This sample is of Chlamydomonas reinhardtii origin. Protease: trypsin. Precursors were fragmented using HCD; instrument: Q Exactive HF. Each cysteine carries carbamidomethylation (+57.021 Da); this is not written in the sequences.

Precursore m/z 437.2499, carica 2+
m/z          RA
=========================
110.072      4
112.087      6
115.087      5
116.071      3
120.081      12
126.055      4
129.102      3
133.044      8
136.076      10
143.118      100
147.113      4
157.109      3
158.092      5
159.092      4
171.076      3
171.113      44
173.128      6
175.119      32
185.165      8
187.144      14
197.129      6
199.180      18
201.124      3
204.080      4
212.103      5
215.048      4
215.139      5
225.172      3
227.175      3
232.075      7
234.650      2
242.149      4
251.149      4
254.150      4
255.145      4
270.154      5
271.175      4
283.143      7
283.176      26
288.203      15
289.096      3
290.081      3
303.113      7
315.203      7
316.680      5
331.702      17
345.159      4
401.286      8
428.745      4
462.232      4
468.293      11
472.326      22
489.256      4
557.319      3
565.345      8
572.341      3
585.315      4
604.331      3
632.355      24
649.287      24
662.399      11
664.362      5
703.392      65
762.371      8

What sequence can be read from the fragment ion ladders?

Precursor record: m/z 437.2499 | charge 2+ | neutral mass 872.485 Da.

Here is the y series, read from the C-terminus and starting from water plus a proton (19.018):
y1 175.119: +156.101 = R
y2 288.203: +113.084 = L/I
y3 401.286: +113.083 = L/I
y4 472.326: +71.040 = A
y5 632.355: +160.029 = C(+57.02)
y6 703.392: +71.037 = A
Difference between MH+ and the last y ion: 170.10 = a gap consistent with A + V, or G + L/I

b series, read from the N-terminus, beginning at a proton (1.007):
b2 171.113: +170.106 = a gap consistent with A + V, or G + L/I
b3 242.149: +71.036 = A

That gives (170.106 Da)ACALLR; these steps do not settle the rest. Each L may be isoleucine.

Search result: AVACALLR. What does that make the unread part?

The gap of 170.106 is AV, calculated 170.106.
Total: 872.490 Da calculated, 872.485 Da from the precursor.

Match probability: 90%
Peak assignments: 112.087 (imm. R-NH3), 133.044 (imm. C(cam)), 143.118 (a_2), 157.109 (y_1-H2O), 158.092 (y_1-NH3), 171.113 (b_2), 175.119 (y_1), 199.180 (internal LL-CO), 204.080 (internal AC-CO), 227.175 (internal LL), 232.075 (internal AC), 242.149 (b_3), 271.175 (y_2-NH3), 288.203 (y_2), 303.113 (internal ACA), 316.680 (y_5(2+)), 345.159 (internal CAL), 401.286 (y_3), 472.326 (y_4), 632.355 (y_5), 703.392 (y_6)